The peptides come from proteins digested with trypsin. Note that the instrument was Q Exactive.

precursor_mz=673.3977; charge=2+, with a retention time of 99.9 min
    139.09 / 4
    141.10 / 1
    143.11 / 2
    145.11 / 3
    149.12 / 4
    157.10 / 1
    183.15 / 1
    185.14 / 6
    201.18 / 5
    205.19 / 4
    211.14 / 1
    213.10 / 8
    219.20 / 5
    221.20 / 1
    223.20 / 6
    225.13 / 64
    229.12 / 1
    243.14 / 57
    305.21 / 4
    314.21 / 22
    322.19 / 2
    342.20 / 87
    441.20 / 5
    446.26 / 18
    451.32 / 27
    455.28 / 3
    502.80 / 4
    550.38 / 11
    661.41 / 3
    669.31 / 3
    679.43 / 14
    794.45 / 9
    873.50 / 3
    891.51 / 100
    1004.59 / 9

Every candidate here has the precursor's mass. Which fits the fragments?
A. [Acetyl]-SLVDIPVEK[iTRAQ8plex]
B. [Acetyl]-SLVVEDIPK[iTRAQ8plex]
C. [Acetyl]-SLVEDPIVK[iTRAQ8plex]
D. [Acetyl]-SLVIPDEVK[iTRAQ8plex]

D fits best.

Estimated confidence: almost certain, 99%
Annotation: {"225.13": "b(2)-H2O", "243.14": "b(2)", "305.21": "intact tag", "314.21": "a(3)", "342.20": "b(3)", "446.26": "y(5)++", "451.32": "y(1)", "455.28": "b(4)", "502.80": "y(6)++", "550.38": "y(2)", "661.41": "y(3)-H2O", "679.43": "y(3)", "794.45": "y(4)", "873.50": "y(5)-H2O", "891.51": "y(5)", "1004.59": "y(6)"}